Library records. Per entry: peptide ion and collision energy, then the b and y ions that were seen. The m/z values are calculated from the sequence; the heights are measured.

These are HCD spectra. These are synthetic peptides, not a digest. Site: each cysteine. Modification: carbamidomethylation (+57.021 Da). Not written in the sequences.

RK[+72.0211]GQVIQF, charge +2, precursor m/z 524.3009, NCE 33
BEGIN PEAKS
166.086   196 y1
271.656   87 b4(2+)
294.145   122 y2
321.190   53 b5(2+)
357.224   16 b2
377.732   16 b6(2+)
407.229   10 y3
414.246   17 b3
441.761   5 b7(2+)
542.305   396 b4
641.373   999 b5
754.457   714 b6
882.516   215 b7
END PEAKS

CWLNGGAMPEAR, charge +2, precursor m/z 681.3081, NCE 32
BEGIN PEAKS
175.119   411 y1
246.156   296 y2
337.668   3 y6(2+)
347.117   999 b2
375.199   57 y3
394.690   12 y8(2+)
460.201   363 b3
472.251   529 y4
574.244   69 b4
601.293   60 y11(2+)
603.292   191 y5
674.329   77 y6
731.350   203 y7
759.324   3 b7
788.372   539 y8
890.365   3 b8
902.415   928 y9
1015.499   743 y10
1116.460   53 b10
END PEAKS

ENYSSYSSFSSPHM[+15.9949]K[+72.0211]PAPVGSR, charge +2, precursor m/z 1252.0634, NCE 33
BEGIN PEAKS
244.093   333 b2
319.172   168 y3
515.294   300 y5
683.383   999 y7
883.500   431 y8
1187.542   449 y21(2+)
END PEAKS

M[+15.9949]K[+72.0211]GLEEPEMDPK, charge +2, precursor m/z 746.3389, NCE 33
BEGIN PEAKS
147.113   122 y1
244.166   999 y2
348.159   360 b2
359.193   56 y3
405.180   251 b3
490.233   44 y4
518.264   78 b4
647.307   34 b5
716.328   354 y6
776.349   71 b6
845.371   134 y7
974.414   156 y8
1002.445   21 b8
1087.498   87 y9
1144.519   391 y10
1344.635   26 y11
END PEAKS

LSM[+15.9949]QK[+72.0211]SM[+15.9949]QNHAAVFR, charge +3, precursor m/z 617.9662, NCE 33
BEGIN PEAKS
175.119   563 y1
201.123   213 b2
492.293   466 y4
563.330   555 y5
588.783   999 y10(2+)
688.841   291 y11(2+)
700.389   274 y6
END PEAKS

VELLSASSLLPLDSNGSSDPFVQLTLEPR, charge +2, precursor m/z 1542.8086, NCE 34
BEGIN PEAKS
175.119   97 y1
229.118   215 b2
272.172   623 y2
342.202   282 b3
401.214   100 y3
455.286   87 b4
514.298   73 y4
542.318   51 b5
613.356   112 b6
615.346   169 y5
700.388   45 b7
728.430   134 y6
787.420   89 b8
856.489   249 y7
900.504   49 b9
955.557   77 y8
1199.678   999 y10
1314.705   39 y11
1401.737   71 y12
1545.791   56 y14
1659.834   45 y15
1746.866   101 y16
1861.893   31 y17
1974.977   24 y18
END PEAKS

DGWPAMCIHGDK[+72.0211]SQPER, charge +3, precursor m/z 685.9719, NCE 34
BEGIN PEAKS
173.056   35 b2
175.119   239 y1
304.162   815 y2
359.135   160 b3
401.214   298 y3
456.188   20 b4
529.273   69 y4
563.268   357 y9(2+)
616.305   159 y5
619.810   52 y10(2+)
816.421   327 y6
931.448   145 y7
988.469   964 y8
1125.528   999 y9
1238.612   240 y10
END PEAKS

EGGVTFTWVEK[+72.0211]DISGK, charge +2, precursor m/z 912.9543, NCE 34
BEGIN PEAKS
147.113   572 y1
187.071   198 b2
204.134   377 y2
244.093   666 b3
291.166   999 y3
404.250   359 y4
519.277   260 y5
719.393   464 y6
848.433   627 y15(2+)
848.436   627 y7
947.504   656 y8
1133.584   520 y9
1234.631   478 y10
1381.700   338 y11
1482.747   463 y12
END PEAKS

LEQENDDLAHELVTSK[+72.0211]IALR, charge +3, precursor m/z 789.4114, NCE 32
BEGIN PEAKS
175.119   718 y1
243.134   622 b2
288.203   248 y2
359.240   207 y3
371.193   569 b3
430.764   22 y7(2+)
472.324   72 y4
500.235   73 b4
647.781   38 b11(2+)
669.891   243 y11(2+)
672.440   218 y5
704.323   42 b12(2+)
705.409   61 y12(2+)
759.472   352 y6
761.951   58 y13(2+)
819.465   53 y14(2+)
860.520   999 y7
934.000   350 y16(2+)
959.588   340 y8
998.521   433 y17(2+)
1040.016   31 b18(2+)
1062.550   338 y18(2+)
1072.672   25 y9
1127.072   181 y19(2+)
1201.715   169 y10
1338.774   122 y11
1409.811   89 y12
END PEAKS

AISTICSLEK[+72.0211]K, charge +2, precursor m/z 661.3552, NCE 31
BEGIN PEAKS
147.113   236 y1
185.128   999 b2
272.160   190 b3
347.229   359 y2
373.208   272 b4
476.271   181 y3
589.356   181 y4
625.837   30 y10(2+)
676.388   342 y5
733.355   24 b7
846.439   8 b8
949.502   14 y7
1050.550   39 y8
END PEAKS

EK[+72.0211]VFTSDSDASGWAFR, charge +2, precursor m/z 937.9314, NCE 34
BEGIN PEAKS
175.119   984 y1
322.187   107 y2
330.166   999 b2
393.224   190 y3
429.234   338 b3
723.357   186 y6
794.394   973 y7
909.421   140 y8
996.453   590 y9
1111.480   361 y10
1198.512   600 y11
1299.560   715 y12
1446.628   813 y13
1545.697   329 y14
END PEAKS

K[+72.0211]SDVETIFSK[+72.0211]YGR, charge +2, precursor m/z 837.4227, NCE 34
BEGIN PEAKS
175.119   250 y1
232.140   137 y2
288.155   350 b2
395.204   198 y3
403.182   887 b3
502.251   148 b4
540.266   43 b9(2+)
595.320   120 y4
631.293   60 b5
682.352   404 y5
732.341   31 b6
829.420   935 y6
845.425   18 b7
942.504   484 y7
1043.552   899 y8
1172.595   999 y9
1271.663   346 y10
1386.690   523 y11
1473.722   388 y12
END PEAKS